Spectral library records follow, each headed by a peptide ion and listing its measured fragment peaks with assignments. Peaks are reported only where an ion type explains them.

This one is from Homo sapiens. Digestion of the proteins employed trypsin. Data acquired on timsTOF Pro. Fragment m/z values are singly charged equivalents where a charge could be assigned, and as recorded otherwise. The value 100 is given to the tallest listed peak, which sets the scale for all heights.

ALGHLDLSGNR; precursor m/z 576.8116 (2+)
    346.180, 7 = y3
    351.211, 13 = a4
    379.210, 17 = b4
    423.196, 2 = internal GHLD
    433.211, 10 = y4
    475.741, 3 = y9-H2O^2
    484.752, 13 = y9^2
    492.293, 6 = b5
    546.299, 23 = y5
    644.290, 4 = y6-NH3
    661.328, 59 = y6
    774.411, 81 = y7
    911.471, 39 = y8
    968.496, 13 = y9
    969.500, 16 = y9+i
    1081.575, 7 = y10
    1152.614, 100 = p
Assignment confidence: almost certain

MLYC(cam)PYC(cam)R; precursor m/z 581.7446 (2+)
    277.154, 3 = internal LY
    421.156, 3 = internal YC(cam)P
    578.249, 5 = y4-NH3
    595.266, 100 = y4
    755.299, 33 = y5
    918.358, 73 = y6
    1031.439, 10 = y7
Assignment confidence: almost certain